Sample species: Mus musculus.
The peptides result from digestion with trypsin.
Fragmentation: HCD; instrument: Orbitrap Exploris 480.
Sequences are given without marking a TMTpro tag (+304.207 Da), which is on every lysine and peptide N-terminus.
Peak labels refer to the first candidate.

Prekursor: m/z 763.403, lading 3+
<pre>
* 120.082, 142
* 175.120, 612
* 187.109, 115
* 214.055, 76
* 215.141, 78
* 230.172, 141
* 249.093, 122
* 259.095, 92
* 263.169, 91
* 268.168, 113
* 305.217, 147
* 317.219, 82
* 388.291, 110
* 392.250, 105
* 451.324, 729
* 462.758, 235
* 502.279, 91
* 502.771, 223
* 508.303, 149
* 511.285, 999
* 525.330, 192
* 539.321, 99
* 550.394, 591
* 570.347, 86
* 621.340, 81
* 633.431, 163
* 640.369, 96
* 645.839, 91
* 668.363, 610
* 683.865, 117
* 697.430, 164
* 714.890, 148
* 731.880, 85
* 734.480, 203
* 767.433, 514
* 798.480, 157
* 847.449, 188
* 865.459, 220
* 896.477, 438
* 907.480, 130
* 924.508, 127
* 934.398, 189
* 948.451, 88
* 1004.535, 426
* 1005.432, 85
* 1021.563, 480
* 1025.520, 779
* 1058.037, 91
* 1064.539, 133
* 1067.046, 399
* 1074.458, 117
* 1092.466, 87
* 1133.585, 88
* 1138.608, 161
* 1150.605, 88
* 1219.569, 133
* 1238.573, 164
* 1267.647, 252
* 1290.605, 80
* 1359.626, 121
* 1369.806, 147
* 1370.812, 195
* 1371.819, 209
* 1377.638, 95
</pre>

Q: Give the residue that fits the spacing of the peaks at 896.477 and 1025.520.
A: The gap comes to 129.043. The residue that fits is glutamate (E), residue mass 129.043.

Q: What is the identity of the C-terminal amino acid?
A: Arginine, written R.

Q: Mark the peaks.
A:
175.120: y1 +R
525.330: y4 +PPR
263.169: y4++
924.508: y8
462.758: y8++
1021.563: y9 +P
511.285: y9++
1150.605: y10 +E
392.250: b1 +S
539.321: b2 +F
668.363: b3 +E
767.433: b4 +V
896.477: b5 +E
1025.520: b6 +E
1138.608: b7 +I
1267.647: b8 +E
508.303: y4-NH3
907.480: y8-NH3
1004.535: y9-NH3
502.279: y9-H2O++
502.771: y9-NH3++
1133.585: y10-NH3
640.369: a3
259.095: internal EE
120.082: immonium F
305.217: tag ion

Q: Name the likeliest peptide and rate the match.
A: {"SFEVEEIEPPNSTPPRR": "99%"}

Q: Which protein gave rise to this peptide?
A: Septin-9 (Septin9, Q80UG5), residues 30 to 46.

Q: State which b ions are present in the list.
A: b1, b2, b3, b4, b5, b6, b7 and b8.

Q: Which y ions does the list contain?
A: y1, y4, y8, y9 and y10.

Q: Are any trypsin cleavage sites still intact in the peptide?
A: Missed cleavages: 1; C-terminal to R16.